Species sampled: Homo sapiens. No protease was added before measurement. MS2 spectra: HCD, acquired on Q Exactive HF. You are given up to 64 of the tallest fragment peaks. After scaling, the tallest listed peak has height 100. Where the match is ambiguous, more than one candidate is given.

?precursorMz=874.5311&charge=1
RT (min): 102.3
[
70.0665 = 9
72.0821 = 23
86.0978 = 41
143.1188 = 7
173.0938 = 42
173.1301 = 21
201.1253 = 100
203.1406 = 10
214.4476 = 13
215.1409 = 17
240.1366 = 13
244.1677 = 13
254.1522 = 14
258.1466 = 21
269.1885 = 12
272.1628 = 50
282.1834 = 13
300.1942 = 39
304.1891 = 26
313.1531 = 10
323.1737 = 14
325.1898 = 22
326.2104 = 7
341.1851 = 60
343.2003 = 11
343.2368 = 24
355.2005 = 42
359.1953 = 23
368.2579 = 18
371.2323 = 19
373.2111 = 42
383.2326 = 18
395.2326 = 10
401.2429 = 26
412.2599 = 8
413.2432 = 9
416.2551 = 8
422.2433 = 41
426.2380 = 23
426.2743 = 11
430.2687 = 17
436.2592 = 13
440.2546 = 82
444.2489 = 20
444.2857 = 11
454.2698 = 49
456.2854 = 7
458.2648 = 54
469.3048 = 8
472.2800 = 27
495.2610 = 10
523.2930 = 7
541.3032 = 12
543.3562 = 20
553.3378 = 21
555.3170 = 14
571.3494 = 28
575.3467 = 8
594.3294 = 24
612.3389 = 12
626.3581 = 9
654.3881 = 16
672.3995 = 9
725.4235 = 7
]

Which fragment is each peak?
  72.0821 imm(V)
  86.0978 imm(L/I)
  173.1301 a2
  201.1253 b2
  203.1406 y2
  240.1366 int. VTG-H2O
  254.1522 int. TGI-H2O
  258.1466 int. VTG
  272.1628 int. TGI
  300.1942 b3
  304.1891 y3
  343.2003 int. GITA
  371.2323 int. LVTG
  373.2111 int. TGIT
  383.2326 b4-H2O
  401.2429 b4
  430.2687 a5
  440.2546 b5-H2O
  456.2854 y5-H2O
  458.2648 b5
  543.3562 a6
  553.3378 b6-H2O
  571.3494 b6
  575.3467 y6
  654.3881 b7-H2O
  672.3995 b7
  725.4235 b8-H2O

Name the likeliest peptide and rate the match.
SLVTGITAL, probability 98%